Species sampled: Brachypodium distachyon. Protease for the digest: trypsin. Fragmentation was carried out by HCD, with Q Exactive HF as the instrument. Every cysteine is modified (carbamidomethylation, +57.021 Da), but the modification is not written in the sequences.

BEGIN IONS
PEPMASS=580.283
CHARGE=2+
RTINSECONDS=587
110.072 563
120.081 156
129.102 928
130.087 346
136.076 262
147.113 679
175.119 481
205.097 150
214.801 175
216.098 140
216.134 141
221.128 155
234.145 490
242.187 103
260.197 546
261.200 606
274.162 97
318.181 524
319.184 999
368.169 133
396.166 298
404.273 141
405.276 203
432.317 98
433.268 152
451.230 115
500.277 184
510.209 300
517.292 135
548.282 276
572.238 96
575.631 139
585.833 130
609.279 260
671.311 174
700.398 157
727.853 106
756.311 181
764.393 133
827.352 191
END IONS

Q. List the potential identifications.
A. [-17.0265]-QFHNVM[+15.9949]AVSK
Match confidence: 99%
Also possible: none found

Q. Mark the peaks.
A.
147.113  y1 +K
234.145  y2 +S
764.393  y7
451.230  y8(2+) +H
396.166  b3 +[-17.0265]-QFH
510.209  b4 +N
609.279  b5 +V
756.311  b6 +M[+15.9949]
827.352  b7 +A
129.102  y1-18
130.087  y1-17
216.134  y2-18
700.398  y7-64
368.169  a3
548.282  precursor-64(2+)
110.072  imm H
120.081  imm F

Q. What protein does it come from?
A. Phytocyanin domain-containing protein (LOC100839890, A0A0Q3RRH2), residues 68 to 77.